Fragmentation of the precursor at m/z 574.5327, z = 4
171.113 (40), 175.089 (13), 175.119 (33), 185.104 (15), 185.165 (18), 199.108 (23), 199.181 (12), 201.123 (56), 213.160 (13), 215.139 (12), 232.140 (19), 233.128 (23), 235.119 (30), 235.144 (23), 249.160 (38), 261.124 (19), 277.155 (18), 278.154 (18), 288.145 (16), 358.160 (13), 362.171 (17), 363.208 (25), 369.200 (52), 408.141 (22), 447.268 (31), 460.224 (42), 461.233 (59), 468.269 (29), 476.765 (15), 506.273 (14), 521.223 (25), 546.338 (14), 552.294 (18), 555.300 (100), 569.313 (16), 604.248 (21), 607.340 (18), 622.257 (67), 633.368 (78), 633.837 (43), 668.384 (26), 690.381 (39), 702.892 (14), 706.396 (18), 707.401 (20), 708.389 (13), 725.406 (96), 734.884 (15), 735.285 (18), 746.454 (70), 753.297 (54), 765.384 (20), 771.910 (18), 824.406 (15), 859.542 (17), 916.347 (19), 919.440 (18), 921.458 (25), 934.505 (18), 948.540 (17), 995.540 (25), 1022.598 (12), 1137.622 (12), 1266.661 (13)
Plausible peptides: {"HPASDGGMYIEDYIISVGSRK": "99%"}
Molecular formula: C100H155N27O33S | Calculated mass: 2294.1001 Da | Intensity explained: 37% | Bonds covered: 12 of 20 | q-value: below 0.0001 | Taxon: Nematostella vectensis | Precursor neutral mass: 2294.102 Da | Residues whose order the peaks leave open: H1-P2, A3-G7, G18-K21
Explained peaks: 447.268 -> y(4), 546.338 -> y(5), 633.368 -> y(6), 746.454 -> y(7), 859.542 -> y(8), 1022.598 -> y(9), 1137.622 -> y(10), 569.313 -> y(10) 2+, 1266.661 -> y(11), 633.837 -> y(11) 2+, 690.381 -> y(12) 2+, 771.910 -> y(13) 2+, 235.119 -> b(2), 622.257 -> b(7), 753.297 -> b(8), 916.347 -> b(9), 288.145 -> b(3)-H2O, 604.248 -> b(7)-H2O, 735.285 -> b(8)-H2O, 358.160 -> int(IED), 408.141 -> int(EDY), 521.223 -> int(YIED)

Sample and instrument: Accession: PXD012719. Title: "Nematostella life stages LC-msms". Sample origin: Nematostella vectensis. Enzyme used for proteolysis: trypsin. Recorded with HCD fragmentation (instrument: Q Exactive).